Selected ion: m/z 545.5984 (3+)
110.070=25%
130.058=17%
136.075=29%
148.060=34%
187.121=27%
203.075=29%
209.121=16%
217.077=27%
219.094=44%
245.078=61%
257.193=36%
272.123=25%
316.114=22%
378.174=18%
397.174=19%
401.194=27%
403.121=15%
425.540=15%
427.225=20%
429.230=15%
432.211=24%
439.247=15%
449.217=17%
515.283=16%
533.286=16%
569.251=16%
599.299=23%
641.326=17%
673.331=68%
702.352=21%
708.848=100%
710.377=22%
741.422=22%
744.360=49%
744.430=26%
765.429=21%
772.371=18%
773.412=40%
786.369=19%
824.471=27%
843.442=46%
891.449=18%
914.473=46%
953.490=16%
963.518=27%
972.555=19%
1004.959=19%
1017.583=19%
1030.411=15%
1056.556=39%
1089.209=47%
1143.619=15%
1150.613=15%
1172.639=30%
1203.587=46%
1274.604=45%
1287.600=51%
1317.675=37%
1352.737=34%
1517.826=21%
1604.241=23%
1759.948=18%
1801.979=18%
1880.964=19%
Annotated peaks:
708.848: b15²⁺
673.331: b14²⁺
245.078: b2
744.360: b16²⁺
914.473: b9
843.442: b8
1203.587: b12
1274.604: b13
219.094: y2
148.060: y1
1172.639: y13-H2O
217.077: a2
272.123: y3-H2O
432.211: y5
316.114: b3
378.174: b7-NH3²⁺
772.371: b7
449.217: b9-NH3²⁺
Shortlist:
#1 DEAEKAKAAAM(ox)AAAAAE	0.99
Theoretical neutral mass: 1633.7618 Da; Precursor mass error: +7.1 ppm; Bond coverage: 10 of 16; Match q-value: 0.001; Neutral mass: 1633.773 Da

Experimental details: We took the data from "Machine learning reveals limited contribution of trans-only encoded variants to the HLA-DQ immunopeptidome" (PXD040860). The sample was prepared from Homo sapiens. The spectra come from peptides that were not subjected to protease digestion. The data come from TripleTOF 5600.